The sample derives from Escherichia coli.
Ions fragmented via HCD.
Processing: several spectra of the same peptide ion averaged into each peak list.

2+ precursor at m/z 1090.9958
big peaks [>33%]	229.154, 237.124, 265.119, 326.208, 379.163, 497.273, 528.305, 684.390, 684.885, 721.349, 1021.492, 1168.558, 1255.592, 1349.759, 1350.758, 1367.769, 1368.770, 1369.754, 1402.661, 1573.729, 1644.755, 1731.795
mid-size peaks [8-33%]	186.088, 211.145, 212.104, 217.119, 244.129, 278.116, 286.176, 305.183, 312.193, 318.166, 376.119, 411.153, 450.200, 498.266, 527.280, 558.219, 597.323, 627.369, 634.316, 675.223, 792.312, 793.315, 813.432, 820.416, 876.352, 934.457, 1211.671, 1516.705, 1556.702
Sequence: TYNASAGNFSFSNVSNNTSAK [99%]
Explained intensity: 49%
Peak identities:
internal NA	186.088
a2	237.124
b2	265.119
internal YN	278.116
y3	305.183
b3	379.163
b4	450.200
y6	634.316
y7	721.349
y8	820.416
y9	934.457
y10	1021.492
y11	1168.558
y12	1255.592
y13	1402.661
y14	1516.705
y15-NH3	1556.702
y15	1573.729
y16	1644.755
y17	1731.795